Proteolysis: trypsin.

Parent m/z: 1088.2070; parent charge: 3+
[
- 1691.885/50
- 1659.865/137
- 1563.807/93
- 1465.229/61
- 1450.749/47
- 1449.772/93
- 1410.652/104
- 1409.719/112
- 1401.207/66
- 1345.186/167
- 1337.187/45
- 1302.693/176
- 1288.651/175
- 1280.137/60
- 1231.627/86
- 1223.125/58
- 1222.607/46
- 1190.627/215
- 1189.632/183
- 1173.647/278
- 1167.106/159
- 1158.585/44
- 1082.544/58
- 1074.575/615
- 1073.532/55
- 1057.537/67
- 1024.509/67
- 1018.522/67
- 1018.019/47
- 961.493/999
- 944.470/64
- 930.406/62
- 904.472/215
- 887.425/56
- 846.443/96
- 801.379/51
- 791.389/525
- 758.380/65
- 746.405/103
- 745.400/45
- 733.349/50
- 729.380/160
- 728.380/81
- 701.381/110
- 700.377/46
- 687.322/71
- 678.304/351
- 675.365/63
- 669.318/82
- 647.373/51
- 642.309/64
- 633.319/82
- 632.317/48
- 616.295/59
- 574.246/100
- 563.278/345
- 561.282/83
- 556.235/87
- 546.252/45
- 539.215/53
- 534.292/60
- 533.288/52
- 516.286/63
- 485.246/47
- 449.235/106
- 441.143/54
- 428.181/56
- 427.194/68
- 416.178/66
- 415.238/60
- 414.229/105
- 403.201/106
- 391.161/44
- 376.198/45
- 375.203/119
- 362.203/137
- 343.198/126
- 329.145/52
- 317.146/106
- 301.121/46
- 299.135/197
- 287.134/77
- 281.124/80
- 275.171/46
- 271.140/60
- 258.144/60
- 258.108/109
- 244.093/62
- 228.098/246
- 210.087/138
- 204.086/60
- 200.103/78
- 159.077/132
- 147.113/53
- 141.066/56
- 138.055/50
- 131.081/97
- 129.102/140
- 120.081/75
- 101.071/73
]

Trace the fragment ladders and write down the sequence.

From precursor m/z 1088.2070 and charge 3+, the neutral mass comes to 3261.599 Da.

In the y series, reading runs from the C-terminus and begins at water plus a proton (19.018):
y1 147.113: +128.095 = K
y2 275.171: +128.058 = Q
y3 362.203: +87.032 = S
y4 449.235: +87.032 = S
y5 563.278: +114.043 = N
y6 678.304: +115.026 = D
y7 791.389: +113.085 = L/I
y8 904.472: +113.083 = L/I
y9 961.493: +57.021 = G
y10 1074.575: +113.082 = L/I
y11 1173.647: +99.072 = V
y12 1302.693: +129.046 = E
y13 1449.772: +147.079 = F
y14 1563.807: +114.035 = N
y15 1691.885: +128.078 = K
From the final y ion to the full peptide (MH+): 1570.72 = an unresolved gap

Series: b; read from: N-terminus; start: a proton (1.007):
b2 159.077: +158.070 = possibly A + S, or G + T (order not shown)
b4 317.146: +158.069 = possibly A + S, or G + T (order not shown)
b6 574.246: +257.100 = possibly A + W, or C(+57.02) + P, or E + Q (order not shown)
b7 687.322: +113.076 = L/I
b8 801.379: +114.057 = N
b9 930.406: +129.027 = E

The complement of y 1691.885 lies 641.32 from b 930.406: an unresolved gap

These steps get as far as <158.070><158.069><257.100>LNE<641.32>KNFEVLGLLDNSSQK, leaving the gaps open. I and L are not distinguished.

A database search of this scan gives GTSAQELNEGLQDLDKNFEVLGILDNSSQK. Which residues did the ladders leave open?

GT accounts for the 158.070 gap (calc. 158.069).
SA accounts for the 158.069 gap (calc. 158.069).
QE accounts for the 257.100 gap (calc. 257.101).
GLQDLD accounts for the 641.32 gap (calc. 641.302).
Total: 3261.600 Da calculated, 3261.599 Da from the precursor.

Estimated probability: 99%
Fragment annotation: 101.071 (immonium Q), 120.081 (immonium F), 129.102 (y1-18), 131.081 (a2), 141.066 (b2-18), 147.113 (y1), 159.077 (b2), 200.103 (int. AQ), 228.098 (b3-18), 244.093 (int. NE), 258.108 (int. QE), 258.144 (y2-17), 275.171 (y2), 287.134 (int. SAQ), 299.135 (b4-18), 317.146 (b4), 329.145 (int. AQE), 362.203 (y3), 391.161 (int. NFE), 416.178 (int. SAQE), 427.194 (b5-18), 428.181 (b5-17), 449.235 (y4), 546.252 (y5-17), 556.235 (b6-18), 563.278 (y5), 574.246 (b6), 669.318 (b7-18), 678.304 (y6), 687.322 (b7), 791.389 (y7), 801.379 (b8), 846.443 (y15^2), 904.472 (y8), 930.406 (b9), 944.470 (y9-17), 961.493 (y9), 1018.019 (y18^2), 1018.522 (y18^2+i), 1057.537 (y10-17), 1073.532 (y19-17^2), 1074.575 (y10), 1082.544 (p-17^3), 1158.585 (y21-17^2), 1167.106 (y21^2), 1173.647 (y11), 1222.607 (y22-18^2), 1223.125 (y22-17^2), 1231.627 (y22^2), 1280.137 (y23-17^2), 1288.651 (y23^2), 1302.693 (y12), 1345.186 (y24^2), 1401.207 (y25-17^2), 1409.719 (y25^2), 1449.772 (y13), 1465.229 (y26-17^2), 1563.807 (y14), 1691.885 (y15)